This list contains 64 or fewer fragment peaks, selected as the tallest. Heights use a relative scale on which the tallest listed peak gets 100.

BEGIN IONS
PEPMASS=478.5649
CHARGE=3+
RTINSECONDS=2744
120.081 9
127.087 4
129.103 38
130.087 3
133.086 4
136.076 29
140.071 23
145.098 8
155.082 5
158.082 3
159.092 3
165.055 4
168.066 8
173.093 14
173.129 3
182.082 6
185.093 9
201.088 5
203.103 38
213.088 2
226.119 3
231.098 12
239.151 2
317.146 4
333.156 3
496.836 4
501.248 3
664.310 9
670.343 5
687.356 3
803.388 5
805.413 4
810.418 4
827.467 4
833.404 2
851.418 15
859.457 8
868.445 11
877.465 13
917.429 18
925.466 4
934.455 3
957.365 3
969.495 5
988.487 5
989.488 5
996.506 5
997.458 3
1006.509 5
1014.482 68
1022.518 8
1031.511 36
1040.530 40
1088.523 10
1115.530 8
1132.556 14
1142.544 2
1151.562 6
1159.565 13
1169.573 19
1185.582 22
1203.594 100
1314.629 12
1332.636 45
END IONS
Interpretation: TEATPNRYRYY [very strong, 99%]
Molecular formula: C64H92N18O20; Error: -0.5 ppm; Share of listed intensity explained: 59%; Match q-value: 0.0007; Precursor neutral mass: 1432.673 Da; Residues the ladder does not order: N6-R7, R9-Y10
Peak annotations: 136.076 Imm-Y, 145.098 int(AT-28), 155.082 int(AT-18), 173.093 int(AT), 182.082 y1, 201.088 int(EA), 203.103 a2, 213.088 b2-18, 231.098 b2, 501.248 y3, 664.310 y4, 803.388 y5-17, 917.429 y6-17, 934.455 y6, 1014.482 y7-17, 1031.511 y7, 1115.530 y8-17, 1132.556 y8, 1185.582 y9-18, 1203.594 y9, 1314.629 y10-18, 1332.636 y10

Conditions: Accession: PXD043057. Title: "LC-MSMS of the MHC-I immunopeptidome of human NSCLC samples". Species: Homo sapiens. The peptides under study were measured in the absence of a protease digestion step. The data come from orbitrap.